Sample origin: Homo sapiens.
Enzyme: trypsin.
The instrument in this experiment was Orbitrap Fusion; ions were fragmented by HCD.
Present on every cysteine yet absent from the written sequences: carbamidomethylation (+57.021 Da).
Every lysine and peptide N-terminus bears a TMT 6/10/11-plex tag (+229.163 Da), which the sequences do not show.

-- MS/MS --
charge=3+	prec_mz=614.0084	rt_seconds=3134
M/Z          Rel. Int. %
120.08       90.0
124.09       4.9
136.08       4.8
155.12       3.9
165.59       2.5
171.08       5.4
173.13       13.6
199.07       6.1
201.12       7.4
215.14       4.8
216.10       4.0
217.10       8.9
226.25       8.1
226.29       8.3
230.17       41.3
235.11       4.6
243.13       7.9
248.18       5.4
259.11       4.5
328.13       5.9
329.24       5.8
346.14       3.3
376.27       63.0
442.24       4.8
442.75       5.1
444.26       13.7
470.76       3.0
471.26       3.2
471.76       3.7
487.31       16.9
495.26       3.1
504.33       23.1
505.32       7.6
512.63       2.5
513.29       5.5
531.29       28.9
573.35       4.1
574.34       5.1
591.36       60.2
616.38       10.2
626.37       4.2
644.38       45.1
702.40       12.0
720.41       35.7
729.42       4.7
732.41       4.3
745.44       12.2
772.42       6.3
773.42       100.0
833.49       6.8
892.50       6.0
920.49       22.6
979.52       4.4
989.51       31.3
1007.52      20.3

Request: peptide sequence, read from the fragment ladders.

With a charge of 3+, the precursor at m/z 614.0084 amounts to 1839.003 Da as a neutral molecule.

Reading from the C-terminal end, the y series starts at water plus a proton (19.018):
y1 376.27: +357.25 = K(+229.16)
y2 504.33: +128.06 = Q
y3 591.36: +87.03 = S
y4 720.41: +129.05 = E
y5 833.49: +113.08 = L/I
Last y ion to whole peptide (MH+): 1006.52 = a stretch of undetermined residues

The b-ion series, read from the N-terminus, with a start of 1.007 (one proton):
b1 329.24: +328.23 = V with the terminal +229.16
b2 444.26: +115.02 = D
b3 531.29: +87.03 = S
b4 644.38: +113.09 = L/I
b5 773.42: +129.04 = E
b6 920.49: +147.07 = F
b7 1007.52: +87.03 = S

Spectrum assigned to VDSLEFSLESQK (calc. 1839.003 Da). Telling L from I takes more than these masses.

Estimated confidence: 0.99
Fragment matches: 120.08: Imm-F; 173.13: int SL-CO; 201.12: int SL; 215.14: int LE-CO; 216.10: int SQ; 217.10: int FS-H2O; 230.17: whole tag; 235.11: int FS; 243.13: int LE; 329.24: b1; 376.27: y1; 444.26: b2; 487.31: y2-NH3; 504.33: y2; 513.29: b3-H2O; 531.29: b3; 573.35: y3-H2O; 574.34: y3-NH3; 591.36: y3; 616.38: a4; 626.37: b4-H2O; 644.38: b4; 702.40: y4-H2O; 720.41: y4; 773.42: b5; 833.49: y5; 920.49: b6; 979.52: a7; 989.51: b7-H2O; 1007.52: b7